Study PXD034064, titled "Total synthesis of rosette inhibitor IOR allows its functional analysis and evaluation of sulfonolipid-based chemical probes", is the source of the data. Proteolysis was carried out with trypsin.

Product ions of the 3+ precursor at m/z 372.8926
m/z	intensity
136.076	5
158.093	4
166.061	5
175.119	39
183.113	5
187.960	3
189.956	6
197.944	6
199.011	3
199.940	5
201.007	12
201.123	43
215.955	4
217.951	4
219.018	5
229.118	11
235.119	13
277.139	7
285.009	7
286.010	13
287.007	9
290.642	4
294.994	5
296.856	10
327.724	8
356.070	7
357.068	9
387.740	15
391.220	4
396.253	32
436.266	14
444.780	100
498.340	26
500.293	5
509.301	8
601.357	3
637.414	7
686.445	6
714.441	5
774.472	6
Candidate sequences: {"VEPHRPIIR": "99%"}
PTMs: none
Molecular formula: C50H85N17O12
Calculated monoisotopic mass: 1115.6564 Da
Precursor mass error: -0.3 ppm
Share of listed intensity explained: 73%
Cleavages seen: 6 of 8
Protein's organism: Salpingoeca rosetta
Precursor neutral mass: 1115.656 Da
Order not shown by the fragments: P6-I8
Marked peaks: 158.093 = y1-NH3, 175.119 = y1, 201.123 = a2, 229.118 = b2, 235.119 = int. PH, 296.856 = y7³⁺, 327.724 = y5²⁺, 387.740 = y6-NH3²⁺, 391.220 = int. PHR, 396.253 = y6²⁺, 436.266 = y7-NH3²⁺, 444.780 = y7²⁺, 498.340 = y4, 500.293 = y8-H2O²⁺, 509.301 = y8²⁺, 601.357 = int. PHRPI, 637.414 = y5-NH3, 714.441 = int. PHRPII, 774.472 = y6-NH3